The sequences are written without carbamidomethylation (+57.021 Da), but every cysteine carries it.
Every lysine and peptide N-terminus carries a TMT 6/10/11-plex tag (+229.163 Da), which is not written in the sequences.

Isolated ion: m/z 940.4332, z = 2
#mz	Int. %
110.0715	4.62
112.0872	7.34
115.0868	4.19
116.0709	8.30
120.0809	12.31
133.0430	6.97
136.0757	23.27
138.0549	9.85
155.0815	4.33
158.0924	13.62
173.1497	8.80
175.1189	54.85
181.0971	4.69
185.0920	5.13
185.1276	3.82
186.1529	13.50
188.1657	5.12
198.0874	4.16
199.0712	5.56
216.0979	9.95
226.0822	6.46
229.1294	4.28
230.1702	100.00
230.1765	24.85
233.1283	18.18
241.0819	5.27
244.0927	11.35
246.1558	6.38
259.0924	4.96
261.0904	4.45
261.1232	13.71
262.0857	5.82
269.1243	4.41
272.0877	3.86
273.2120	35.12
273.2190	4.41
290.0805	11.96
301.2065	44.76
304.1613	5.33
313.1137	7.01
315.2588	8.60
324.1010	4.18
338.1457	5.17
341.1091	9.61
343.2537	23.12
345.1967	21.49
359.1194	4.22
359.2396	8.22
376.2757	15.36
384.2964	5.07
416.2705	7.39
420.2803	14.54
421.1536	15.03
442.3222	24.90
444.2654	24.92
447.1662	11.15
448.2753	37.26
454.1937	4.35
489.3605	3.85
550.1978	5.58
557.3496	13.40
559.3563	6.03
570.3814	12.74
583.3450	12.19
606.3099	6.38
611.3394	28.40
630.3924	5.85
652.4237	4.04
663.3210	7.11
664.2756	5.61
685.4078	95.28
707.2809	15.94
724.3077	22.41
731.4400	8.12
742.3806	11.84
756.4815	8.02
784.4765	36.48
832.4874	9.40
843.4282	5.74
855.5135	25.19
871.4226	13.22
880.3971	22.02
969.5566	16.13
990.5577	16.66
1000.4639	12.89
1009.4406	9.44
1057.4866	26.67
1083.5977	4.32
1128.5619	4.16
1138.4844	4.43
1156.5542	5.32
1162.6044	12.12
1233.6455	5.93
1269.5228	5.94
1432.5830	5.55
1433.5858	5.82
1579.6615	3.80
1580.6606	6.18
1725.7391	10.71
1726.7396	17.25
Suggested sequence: AFYMEEGVPYCER
Match probability: 0.99
Modified residues: only the fixed ones
Formula: C81[13C]4H123N18[15N]O25S2
Calculated mass: 1878.8483 Da
Explained intensity: 46%
Bonds covered: 10 of 12
Protein's organism: Homo sapiens
Labelled peaks: {"immonium R-NH3": 112.0872, "immonium F": 120.0809, "immonium C(cam)": 133.0430, "immonium Y": 136.0757, "y1-NH3": 158.0924, "y1": 175.1189, "cleaved tag": 230.1702, "a1": 273.2120, "b1": 301.2065, "y2": 304.1613, "a2": 420.2803, "PYC internal": 421.1536, "y3-NH3": 447.1662, "b2": 448.2753, "PYCE internal": 550.1978, "a3": 583.3450, "b3": 611.3394, "y5-NH3": 707.2809, "y5": 724.3077, "b4": 742.3806, "a5": 843.4282, "b5": 871.4226, "y7": 880.3971, "b6": 1000.4639, "y8": 1009.4406, "b7": 1057.4866, "a8": 1128.5619, "y9": 1138.4844, "b8": 1156.5542, "y10": 1269.5228, "y11": 1432.5830, "y11 isotope": 1433.5858, "y12": 1579.6615, "y12 isotope": 1580.6606}

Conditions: The sample under study is from Homo sapiens. Enzyme used for proteolysis: trypsin. The instrument in this experiment was Q Exactive HF; ions were fragmented by HCD.